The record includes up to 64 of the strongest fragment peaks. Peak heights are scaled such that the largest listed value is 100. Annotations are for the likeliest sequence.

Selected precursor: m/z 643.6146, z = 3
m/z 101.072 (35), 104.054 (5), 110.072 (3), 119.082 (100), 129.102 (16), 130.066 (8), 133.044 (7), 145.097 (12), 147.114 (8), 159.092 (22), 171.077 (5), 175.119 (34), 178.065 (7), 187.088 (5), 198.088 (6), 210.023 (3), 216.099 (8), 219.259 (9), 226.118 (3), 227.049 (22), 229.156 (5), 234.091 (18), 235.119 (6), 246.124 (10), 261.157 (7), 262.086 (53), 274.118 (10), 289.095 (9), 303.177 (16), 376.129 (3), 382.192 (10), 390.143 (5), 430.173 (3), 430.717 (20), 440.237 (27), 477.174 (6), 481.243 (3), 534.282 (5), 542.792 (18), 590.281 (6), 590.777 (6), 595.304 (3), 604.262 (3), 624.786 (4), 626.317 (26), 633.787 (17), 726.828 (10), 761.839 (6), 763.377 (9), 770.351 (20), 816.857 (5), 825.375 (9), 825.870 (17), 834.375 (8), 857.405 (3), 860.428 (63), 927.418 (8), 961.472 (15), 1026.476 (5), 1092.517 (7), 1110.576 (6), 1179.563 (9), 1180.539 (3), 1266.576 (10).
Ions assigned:
175.119,y1
303.177,y2
440.237,y3
626.317,y4
763.377,y5
382.192,y5++
860.428,y6
430.717,y6++
961.472,y7
481.243,y7++
1092.517,y8
1179.563,y9
590.281,y9++
1266.576,y10
633.787,y10++
726.828,y11++
770.351,y12++
834.375,y13++
262.086,b2
390.143,b3
477.174,b4
624.786,y10-H2O++
761.839,y12-NH3++
825.375,y13-H2O++
825.870,y13-NH3++
234.091,a2
198.088,internal QS-H2O
216.099,internal QS
235.119,internal PH
246.124,internal SW-CO
274.118,internal SW
289.095,internal C[+57.0215]Q
376.129,internal C[+57.0215]QS
101.072,immonium Q
104.054,immonium M
110.072,immonium H
133.044,immonium C(cam)
159.092,immonium W
590.777,y9++ isotope
Matches: {"TC[+57.0215]QSWSSMTPHWHQR": 0.99}
Formula: C82H117N27O24S2
Share of listed intensity explained: 67%
Bonds covered: 13 of 14
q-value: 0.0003
From protein: Apolipoprotein(a) (LPA, P08519)
Organism: Homo sapiens
Measured neutral mass: 1927.822 Da
Order taken from the database: T1-C2

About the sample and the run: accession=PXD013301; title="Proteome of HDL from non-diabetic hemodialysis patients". Organism: Homo sapiens. The study characterises the protein composition of HDL particles isolated from plasma of non-diabetic hemodialysis patients and compares it with HDL from healthy potential kidney donors. Label-free quantification identifies HDL proteins that are more or less abundant in hemodialysis patients. Recorded for this sample: material: HDL from plasma; clinical group: hemodialysis, non-diabetic. Digest: trypsin. For these measurements the instrument was Q Exactive.